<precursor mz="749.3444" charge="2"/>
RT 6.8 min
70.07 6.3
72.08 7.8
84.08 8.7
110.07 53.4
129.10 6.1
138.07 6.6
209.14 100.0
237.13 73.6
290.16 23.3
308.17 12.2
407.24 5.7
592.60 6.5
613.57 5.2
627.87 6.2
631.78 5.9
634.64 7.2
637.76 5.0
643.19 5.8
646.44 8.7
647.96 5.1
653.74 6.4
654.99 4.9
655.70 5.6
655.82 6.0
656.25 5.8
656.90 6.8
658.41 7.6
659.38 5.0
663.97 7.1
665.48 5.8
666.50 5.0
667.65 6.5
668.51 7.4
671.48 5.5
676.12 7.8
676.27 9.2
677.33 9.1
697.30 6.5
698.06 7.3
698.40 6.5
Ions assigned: 72.08 Imm-V, 110.07 Imm-H, 209.14 a2, 237.13 b2, 290.16 b3-H2O, 308.17 b3, 407.24 b4
Sequence: HVAVTNM(ox)NEHSSR
Probability correct: 90%
Modified residues: oxidation on M7; Molecular formula: C59H96N22O22S; Theoretical neutral mass: 1496.6790 Da; Mass error: -3.2 ppm; Bonds covered: 3 of 12; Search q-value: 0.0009; Residues the ladder does not order: H1-V2, T5-R13

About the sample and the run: The specimen is from Homo sapiens. The enzyme used for digestion was trypsin. Precursors were fragmented using HCD; instrument: Q Exactive HF.